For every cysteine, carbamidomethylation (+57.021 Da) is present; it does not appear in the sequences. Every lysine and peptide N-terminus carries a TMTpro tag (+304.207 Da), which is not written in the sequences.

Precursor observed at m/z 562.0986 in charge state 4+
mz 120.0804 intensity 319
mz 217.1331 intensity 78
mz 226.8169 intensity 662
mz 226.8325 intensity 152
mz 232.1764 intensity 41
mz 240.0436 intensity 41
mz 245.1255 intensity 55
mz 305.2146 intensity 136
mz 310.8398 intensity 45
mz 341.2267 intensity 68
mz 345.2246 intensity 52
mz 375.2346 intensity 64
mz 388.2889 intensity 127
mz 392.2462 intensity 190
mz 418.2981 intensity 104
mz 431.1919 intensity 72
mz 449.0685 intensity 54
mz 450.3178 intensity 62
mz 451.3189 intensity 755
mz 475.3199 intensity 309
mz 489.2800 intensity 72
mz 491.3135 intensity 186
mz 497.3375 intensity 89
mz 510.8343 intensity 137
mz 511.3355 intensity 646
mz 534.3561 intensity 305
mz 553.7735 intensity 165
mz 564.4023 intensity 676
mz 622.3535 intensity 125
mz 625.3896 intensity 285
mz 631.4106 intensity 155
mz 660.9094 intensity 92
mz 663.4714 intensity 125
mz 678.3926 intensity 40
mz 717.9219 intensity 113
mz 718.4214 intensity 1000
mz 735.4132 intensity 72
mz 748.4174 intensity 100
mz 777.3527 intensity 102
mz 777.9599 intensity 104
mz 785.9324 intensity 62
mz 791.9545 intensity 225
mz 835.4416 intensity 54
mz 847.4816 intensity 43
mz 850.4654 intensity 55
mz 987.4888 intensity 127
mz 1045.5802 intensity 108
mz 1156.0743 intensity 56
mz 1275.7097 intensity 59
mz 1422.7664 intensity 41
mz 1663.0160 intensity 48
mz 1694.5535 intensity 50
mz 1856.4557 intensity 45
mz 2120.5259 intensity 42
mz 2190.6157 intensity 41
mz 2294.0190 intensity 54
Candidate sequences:
- LGNKVEADFVLK	secure
Mods: only the fixed ones | Formula: C85[13C]21H176N18[15N]6O27 | Calculated mass: 2244.3663 Da | Mass error: -0.5 ppm | Matched intensity: 51% | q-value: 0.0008
Fragment matches:
F immonium	120.0804
cleaved tag	305.2146
b1	418.2981
y1	451.3189
b2	475.3199
b4^2	511.3355
y2	564.4023
b6^2	625.3896
b7^2	660.9094
y3	663.4714
b8^2	718.4214
b9^2	791.9545

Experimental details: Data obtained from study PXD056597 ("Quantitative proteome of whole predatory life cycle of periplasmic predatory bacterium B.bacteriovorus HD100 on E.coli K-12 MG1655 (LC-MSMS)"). Sample from Bdellovibrio bacteriovorus HD100. Sample conditions: strain: HD100 and K-12 MG1655; material: cell pellet; genotype: wild type; medium: Ca/HEPES buffer. The proteins had been digested by trypsin. MS/MS acquired on Orbitrap Fusion Lumos.